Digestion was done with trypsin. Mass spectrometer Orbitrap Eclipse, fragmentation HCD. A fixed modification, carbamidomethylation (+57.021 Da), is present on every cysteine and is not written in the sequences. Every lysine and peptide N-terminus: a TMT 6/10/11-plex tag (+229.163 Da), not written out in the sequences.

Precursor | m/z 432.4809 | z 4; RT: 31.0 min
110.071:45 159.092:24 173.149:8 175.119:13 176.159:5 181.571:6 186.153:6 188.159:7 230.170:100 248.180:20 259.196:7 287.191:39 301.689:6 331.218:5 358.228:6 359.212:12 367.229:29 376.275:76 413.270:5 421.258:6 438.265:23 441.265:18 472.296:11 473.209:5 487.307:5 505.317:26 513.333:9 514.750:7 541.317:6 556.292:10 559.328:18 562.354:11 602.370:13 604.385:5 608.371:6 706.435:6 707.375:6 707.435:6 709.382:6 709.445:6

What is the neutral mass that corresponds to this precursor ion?
The expression (m/z − 1.00728) × 4 evaluates to 1725.894 Da.

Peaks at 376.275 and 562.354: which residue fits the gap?
The gap is 186.079, which matches tryptophan (W), residue mass 186.079.

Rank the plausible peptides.
GPGDGGSRDHWK
Est. probability: 0.99
Close rivals: none found

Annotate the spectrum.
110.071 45 imm. H
159.092 24 imm. W
173.149 8 ?
175.119 13 ?
176.159 5 ?
181.571 6 ?
186.153 6 ?
188.159 7 ?
230.170 100 whole tag
248.180 20 ?
259.196 7 a1
287.191 39 b1
301.689 6 ?
331.218 5 ?
358.228 6 ?
359.212 12 ?
367.229 29 ?
376.275 76 y1
413.270 5 a3
421.258 6 ?
438.265 23 ?
441.265 18 b3
472.296 11 ?
473.209 5 ?
487.307 5 ?
505.317 26 ?
513.333 9 ?
514.750 7 b9 2+
541.317 6 ?
556.292 10 b4
559.328 18 ?
562.354 11 y2
602.370 13 ?
604.385 5 ?
608.371 6 ?
706.435 6 ?
707.375 6 ?
707.435 6 ?
709.382 6 ?
709.445 6 ?

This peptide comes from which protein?
Eukaryotic translation initiation factor 4B (Eif4b, Q8BGD9), residues 546 to 557.

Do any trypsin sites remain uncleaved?
missed=1; after R8.

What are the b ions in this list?
b1, b3, b4 and b9.

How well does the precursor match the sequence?
Calc. m/z 432.4811, error -0.4 ppm.